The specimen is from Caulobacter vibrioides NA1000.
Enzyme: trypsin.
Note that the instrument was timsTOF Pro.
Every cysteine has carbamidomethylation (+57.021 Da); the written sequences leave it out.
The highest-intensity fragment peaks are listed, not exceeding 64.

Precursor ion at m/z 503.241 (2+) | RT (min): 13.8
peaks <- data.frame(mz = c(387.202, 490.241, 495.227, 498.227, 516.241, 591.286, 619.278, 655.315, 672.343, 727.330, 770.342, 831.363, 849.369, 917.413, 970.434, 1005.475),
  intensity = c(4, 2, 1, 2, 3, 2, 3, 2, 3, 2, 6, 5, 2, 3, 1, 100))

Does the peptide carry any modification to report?
No, there is none to report.

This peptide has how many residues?
8 residues.

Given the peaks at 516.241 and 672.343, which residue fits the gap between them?
The gap amounts to 156.102; the matching residue is arginine (R) at residue mass 156.101.

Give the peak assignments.
- y3, 387.202
- b4, 490.241
- y4-H2O, 498.227
- y4, 516.241
- a5, 591.286
- b5, 619.278
- y5-NH3, 655.315
- y5, 672.343
- y6-NH3, 770.342
- b7, 831.363
- y7-NH3, 917.413
- prec, 1005.475

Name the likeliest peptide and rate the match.
AFDREPDR - 99%

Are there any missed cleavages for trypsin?
1 in total, after R4.

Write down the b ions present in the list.
b4, b5 and b7.